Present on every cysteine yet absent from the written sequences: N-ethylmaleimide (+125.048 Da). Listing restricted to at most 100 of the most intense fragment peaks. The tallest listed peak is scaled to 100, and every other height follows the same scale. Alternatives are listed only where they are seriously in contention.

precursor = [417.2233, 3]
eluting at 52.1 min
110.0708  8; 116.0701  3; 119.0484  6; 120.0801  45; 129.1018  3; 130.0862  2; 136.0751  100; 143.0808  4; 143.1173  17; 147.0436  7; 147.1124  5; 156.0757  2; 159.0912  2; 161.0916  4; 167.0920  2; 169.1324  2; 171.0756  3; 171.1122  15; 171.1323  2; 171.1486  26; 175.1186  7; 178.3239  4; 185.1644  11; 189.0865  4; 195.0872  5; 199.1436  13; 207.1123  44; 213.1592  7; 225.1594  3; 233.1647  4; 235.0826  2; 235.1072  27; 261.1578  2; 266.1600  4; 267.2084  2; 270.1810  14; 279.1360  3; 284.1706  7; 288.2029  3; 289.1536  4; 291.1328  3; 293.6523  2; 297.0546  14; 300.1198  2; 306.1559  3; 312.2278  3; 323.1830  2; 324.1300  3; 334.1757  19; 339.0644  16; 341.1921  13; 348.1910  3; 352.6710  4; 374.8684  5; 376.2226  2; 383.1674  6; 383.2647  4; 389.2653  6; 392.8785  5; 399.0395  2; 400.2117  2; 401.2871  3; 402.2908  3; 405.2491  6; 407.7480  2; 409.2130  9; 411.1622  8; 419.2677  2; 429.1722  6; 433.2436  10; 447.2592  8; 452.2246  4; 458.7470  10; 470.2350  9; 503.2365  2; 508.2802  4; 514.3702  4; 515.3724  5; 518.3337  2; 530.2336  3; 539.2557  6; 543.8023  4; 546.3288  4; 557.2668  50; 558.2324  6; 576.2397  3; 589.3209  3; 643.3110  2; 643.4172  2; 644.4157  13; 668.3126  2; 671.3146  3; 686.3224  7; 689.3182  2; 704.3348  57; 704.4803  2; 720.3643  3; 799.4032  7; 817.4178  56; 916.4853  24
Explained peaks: {"110.0708": "H immonium", "120.0801": "F immonium", "129.1018": "y1-H2O", "130.0862": "y1-NH3", "136.0751": "Y immonium", "143.1173": "internal AV-CO", "147.1124": "y1", "167.0920": "internal GH-CO", "171.1122": "internal AV", "171.1486": "internal VV-CO", "185.1644": "internal VL-CO", "195.0872": "internal GH", "199.1436": "internal VV", "207.1123": "a2", "213.1592": "internal VL", "233.1647": "internal LF-CO", "235.1072": "b2", "261.1578": "internal LF", "266.1600": "y2-H2O", "270.1810": "internal AVV", "279.1360": "y5++", "284.1706": "y2", "312.2278": "internal VVL", "323.1830": "y3-H2O", "324.1300": "internal EGH", "334.1757": "b3", "341.1921": "y3", "348.1910": "internal LFS", "352.6710": "y6++", "383.2647": "internal AVVL", "400.2117": "y7-H2O++", "405.2491": "a4", "409.2130": "y7++", "411.1622": "internal SEGH", "433.2436": "b4", "447.2592": "internal VLFS", "452.2246": "y4-H2O", "458.7470": "y8++", "470.2350": "y4", "508.2802": "y9++", "518.3337": "a5", "539.2557": "y5-H2O", "543.8023": "y10++", "546.3288": "b5", "557.2668": "y5", "686.3224": "y6-H2O", "704.3348": "y6", "799.4032": "y7-H2O", "817.4178": "y7", "916.4853": "y8"}
Putative peptide: YAVVLFSEGHK, probability 0.99
Modified residues: none; Calculated mass: 1248.6503 Da; Cleavages seen: 10 of 10; Measured neutral mass: 1248.648 Da; Order not fixed by the main ion series: none

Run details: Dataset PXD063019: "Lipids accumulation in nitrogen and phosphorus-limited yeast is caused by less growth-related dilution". The study's record names Yarrowia lipolytica and Rhodotorula toruloides. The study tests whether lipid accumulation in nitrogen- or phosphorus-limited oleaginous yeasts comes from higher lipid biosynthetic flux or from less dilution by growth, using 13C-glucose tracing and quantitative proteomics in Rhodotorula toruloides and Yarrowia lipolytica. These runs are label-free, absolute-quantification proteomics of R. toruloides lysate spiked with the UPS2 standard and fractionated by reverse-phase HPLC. Conditions of this sample: strain: IFO0880; material: cells; method: label-free data-dependent acquisition, Orbitrap Fusion Lumos. For digestion, trypsin was used. The technique used to fragment the peptides was HCD.